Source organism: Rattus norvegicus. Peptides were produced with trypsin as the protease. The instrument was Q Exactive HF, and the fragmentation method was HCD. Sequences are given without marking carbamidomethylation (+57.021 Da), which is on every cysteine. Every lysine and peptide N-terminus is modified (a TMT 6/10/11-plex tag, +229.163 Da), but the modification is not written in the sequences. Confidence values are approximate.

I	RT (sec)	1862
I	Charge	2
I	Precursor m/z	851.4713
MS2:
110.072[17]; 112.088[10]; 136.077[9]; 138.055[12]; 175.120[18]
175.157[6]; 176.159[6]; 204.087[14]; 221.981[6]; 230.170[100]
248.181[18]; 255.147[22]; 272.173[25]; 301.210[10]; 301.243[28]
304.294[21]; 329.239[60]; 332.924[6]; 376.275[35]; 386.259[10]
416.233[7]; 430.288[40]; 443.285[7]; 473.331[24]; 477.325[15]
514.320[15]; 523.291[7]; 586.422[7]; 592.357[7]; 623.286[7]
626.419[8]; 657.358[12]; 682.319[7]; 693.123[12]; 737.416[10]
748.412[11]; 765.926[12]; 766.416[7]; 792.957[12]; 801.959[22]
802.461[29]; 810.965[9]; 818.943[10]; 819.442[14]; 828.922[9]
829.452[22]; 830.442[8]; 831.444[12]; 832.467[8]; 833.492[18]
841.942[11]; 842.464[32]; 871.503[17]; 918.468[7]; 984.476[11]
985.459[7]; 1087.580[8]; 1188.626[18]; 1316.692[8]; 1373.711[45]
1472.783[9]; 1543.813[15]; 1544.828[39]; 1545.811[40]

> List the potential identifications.
VGGATSESLAQTVPR
How sure: confident, 99%

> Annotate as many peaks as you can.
[(230.170, "intact tag"), (329.239, "b1"), (1373.711, "y14"), (842.464, "prec-H2O++"), (301.243, "a1"), (272.173, "y2"), (255.147, "y2-NH3"), (175.120, "y1"), (1188.626, "y11"), (871.503, "y8"), (514.320, "b4"), (831.444, "b7"), (386.259, "b2"), (112.088, "imm. R-NH3"), (1316.692, "y13"), (1087.580, "y10"), (918.468, "b8"), (443.285, "b3")]

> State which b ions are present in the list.
b1, b2, b3, b4, b7 and b8.

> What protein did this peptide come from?
ATP-dependent RNA helicase (Ddx24, A0A8I6AFW4), residues 168 to 182.

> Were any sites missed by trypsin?
No.

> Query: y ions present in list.
y1, y2, y8, y10, y11, y13 and y14.